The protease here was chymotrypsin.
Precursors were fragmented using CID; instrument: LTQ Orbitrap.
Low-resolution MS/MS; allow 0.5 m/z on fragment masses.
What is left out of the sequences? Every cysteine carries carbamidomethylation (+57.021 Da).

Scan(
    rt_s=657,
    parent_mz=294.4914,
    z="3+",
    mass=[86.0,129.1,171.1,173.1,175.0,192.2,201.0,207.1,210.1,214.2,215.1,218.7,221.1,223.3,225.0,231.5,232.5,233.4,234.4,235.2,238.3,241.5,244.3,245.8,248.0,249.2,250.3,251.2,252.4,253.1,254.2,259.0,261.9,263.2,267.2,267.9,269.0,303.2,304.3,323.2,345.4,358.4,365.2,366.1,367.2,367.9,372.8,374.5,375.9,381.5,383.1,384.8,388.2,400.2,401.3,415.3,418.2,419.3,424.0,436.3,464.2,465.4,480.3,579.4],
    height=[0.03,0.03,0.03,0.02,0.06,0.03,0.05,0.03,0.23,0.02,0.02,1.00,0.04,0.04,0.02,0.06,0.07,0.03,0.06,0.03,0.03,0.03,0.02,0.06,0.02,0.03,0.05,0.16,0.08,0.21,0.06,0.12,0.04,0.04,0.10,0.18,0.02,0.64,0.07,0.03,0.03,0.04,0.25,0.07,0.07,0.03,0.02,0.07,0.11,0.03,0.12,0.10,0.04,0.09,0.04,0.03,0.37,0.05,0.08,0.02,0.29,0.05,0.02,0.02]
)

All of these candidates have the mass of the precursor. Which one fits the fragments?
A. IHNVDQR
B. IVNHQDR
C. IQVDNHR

Answer: A
Matched b and y ion counts: 11 for A, 6 for B and 2 for C.

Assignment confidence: 0.99
Fragment matches:
251.2  b(2)
303.2  y(2)
365.2  b(3)
366.1  b(3) M+1
375.9  y(6)-H2O^2+
384.8  y(6)^2+
400.2  y(3)-H2O
418.2  y(3)
419.3  y(3) M+1
464.2  b(4)
465.4  b(4) M+1
579.4  b(5)